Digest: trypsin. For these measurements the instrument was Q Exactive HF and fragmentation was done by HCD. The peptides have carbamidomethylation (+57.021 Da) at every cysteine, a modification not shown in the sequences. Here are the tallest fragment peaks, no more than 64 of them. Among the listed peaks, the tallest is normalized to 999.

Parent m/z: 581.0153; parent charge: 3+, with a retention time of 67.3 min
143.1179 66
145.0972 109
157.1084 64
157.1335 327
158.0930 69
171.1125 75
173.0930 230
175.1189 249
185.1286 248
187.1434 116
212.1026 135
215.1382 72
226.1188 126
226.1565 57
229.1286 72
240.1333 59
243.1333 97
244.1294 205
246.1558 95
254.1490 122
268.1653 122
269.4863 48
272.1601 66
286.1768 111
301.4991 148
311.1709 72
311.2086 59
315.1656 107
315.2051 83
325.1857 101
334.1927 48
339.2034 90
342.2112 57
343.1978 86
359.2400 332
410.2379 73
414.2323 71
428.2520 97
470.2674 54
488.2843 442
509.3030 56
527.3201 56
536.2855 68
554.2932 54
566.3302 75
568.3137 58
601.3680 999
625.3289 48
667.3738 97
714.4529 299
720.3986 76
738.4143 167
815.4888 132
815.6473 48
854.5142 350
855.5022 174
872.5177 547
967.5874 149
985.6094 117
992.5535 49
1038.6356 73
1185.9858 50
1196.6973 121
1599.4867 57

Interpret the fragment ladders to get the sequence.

A neutral mass of 1740.024 Da follows from the precursor at m/z 581.0153 with charge 3+.

The y-ion series, read from the C-terminus, with a start of 19.018 (water plus a proton):
y1 175.1189: +156.1011 = R
y2 246.1558: +71.0369 = A
y3 359.2400: +113.0842 = L/I
y4 488.2843: +129.0443 = E
y5 601.3680: +113.0837 = L/I
y6 714.4529: +113.0849 = L/I
y8 872.5177: +158.0648 = a mass that would fit A + S, or G + T
y9 985.6094: +113.0917 = L/I
Final y -> MH+: 755.42 = an open gap

Take a proton (1.007) as the start and read the b series from the N-terminus:
b2 185.1286: +184.1213 = a mass that would fit A + L/I
b3 286.1768: +101.0482 = T
b5 428.2520: +142.0752 = perhaps A + A
b6 527.3201: +99.0681 = V

Given the precursor mass, the b ion at 527.3201 and the y ion at 985.6094 break bonds that are 229.11 apart: a mass that would fit Q + T

Partial sequence: (184.1213 Da)T(142.0752 Da)V(229.11 Da)L(158.0648 Da)LLELAR. Read L as L or I.

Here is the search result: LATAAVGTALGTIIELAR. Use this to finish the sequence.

LA weighs 184.121, for the gap of 184.1213.
AA weighs 142.074, for the gap of 142.0752.
GTA weighs 229.106, for the gap of 229.11.
GT weighs 158.069, for the gap of 158.0648.
Peptide mass: 1740.015 Da (calculated).

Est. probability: 99%
Identified fragments: {"y1+ +R": 175.1189, "y2+ +A": 246.1558, "y3+ +L": 359.2400, "y4+ +E": 488.2843, "y5+ +I": 601.3680, "y6+ +I": 714.4529, "y8+ +GT": 872.5177, "y9+ +L": 985.6094, "b2+ +LA": 185.1286, "b3+ +T": 286.1768, "b5+ +AA": 428.2520, "b6+ +V": 527.3201, "y1-H2O+": 157.1084, "y1-NH3+": 158.0930, "y2-NH3+": 229.1286, "y3-NH3+": 342.2112, "y4-H2O+": 470.2674, "y8-H2O+": 854.5142, "y8-NH3+": 855.5022, "y9-H2O+": 967.5874, "y10-H2O+": 1038.6356, "y12-H2O+": 1196.6973, "b3-H2O+": 268.1653, "b4-H2O+": 339.2034, "b5-H2O+": 410.2379, "b6-H2O+": 509.3030, "b7-H2O+": 566.3302, "b8-H2O+": 667.3738, "b9-H2O+": 738.4143, "a2+": 157.1335, "int AV-CO": 143.1179, "int AT-CO": 145.0972, "int AV": 171.1125, "int AT": 173.0930, "int TI-CO": 187.1434, "int TI": 215.1382, "int ATA-H2O": 226.1188, "int IE": 243.1333, "int ATA": 244.1294, "int LGT-H2O": 254.1490, "int LGT": 272.1601, "int ATAA": 315.1656, "int TAAV": 343.1978}